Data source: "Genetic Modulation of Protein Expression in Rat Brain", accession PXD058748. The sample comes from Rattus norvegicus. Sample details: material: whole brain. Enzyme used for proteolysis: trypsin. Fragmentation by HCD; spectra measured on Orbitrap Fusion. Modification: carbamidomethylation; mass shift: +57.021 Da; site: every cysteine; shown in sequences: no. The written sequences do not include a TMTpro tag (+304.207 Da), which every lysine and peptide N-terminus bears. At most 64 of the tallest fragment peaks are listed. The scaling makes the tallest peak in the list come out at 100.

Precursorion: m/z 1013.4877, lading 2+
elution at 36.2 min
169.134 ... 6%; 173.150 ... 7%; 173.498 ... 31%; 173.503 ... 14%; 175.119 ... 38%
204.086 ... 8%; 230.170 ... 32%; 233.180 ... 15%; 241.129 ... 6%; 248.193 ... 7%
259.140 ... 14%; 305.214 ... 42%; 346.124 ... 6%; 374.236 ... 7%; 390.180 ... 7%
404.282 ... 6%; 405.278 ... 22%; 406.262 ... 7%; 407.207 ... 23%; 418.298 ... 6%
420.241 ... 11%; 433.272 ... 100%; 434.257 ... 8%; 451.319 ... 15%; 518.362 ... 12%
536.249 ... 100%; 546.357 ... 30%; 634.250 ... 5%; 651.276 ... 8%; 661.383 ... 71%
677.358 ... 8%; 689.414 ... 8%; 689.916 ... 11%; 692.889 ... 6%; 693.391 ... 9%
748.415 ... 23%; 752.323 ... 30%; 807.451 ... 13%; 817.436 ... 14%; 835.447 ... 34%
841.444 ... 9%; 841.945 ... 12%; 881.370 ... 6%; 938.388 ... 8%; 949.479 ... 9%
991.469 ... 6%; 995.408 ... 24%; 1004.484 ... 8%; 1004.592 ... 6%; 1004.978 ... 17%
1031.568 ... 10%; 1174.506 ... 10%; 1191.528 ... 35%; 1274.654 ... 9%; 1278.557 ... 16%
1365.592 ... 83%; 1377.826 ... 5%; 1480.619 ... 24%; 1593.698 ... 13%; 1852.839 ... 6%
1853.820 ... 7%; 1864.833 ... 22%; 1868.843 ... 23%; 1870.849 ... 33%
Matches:
* QIDSSPVGGETDEMTR	99%
Molecular formula: C76[13C]7H137N21[15N]2O33S
Precursor error: -1.8 ppm
Matched intensity: 70%
Cleavages seen: 13 of 15
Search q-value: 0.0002
Species: Rattus norvegicus
Precursor neutral mass: 2024.961 Da
Residues the ladder does not order: P6-V7, M14-T15
Peak labels: 536.249 y4 | 433.272 b1 | 1365.592 y13 | 661.383 b3 | 305.214 tag ion | 175.119 y1 | 1191.528 y11 | 835.447 b5 | 546.357 b2 | 752.323 y6 | 995.408 y9 | 1480.619 y14 | 748.415 b4 | 407.207 y3 | 405.278 a1 | 1004.978 parent-NH3++ | 1278.557 y12 | 259.140 y2-NH3 | 817.436 b5-H2O | 1593.698 y15 | 807.451 a5 | 518.362 a2 | 1174.506 y11-NH3 | 1031.568 b7 | 1274.654 b10 | 651.276 y5 | 938.388 y8 | 1004.484 parent-H2O++ | 390.180 y3-NH3 | 346.124 internal ETD | 881.370 y7 | 634.250 y5-NH3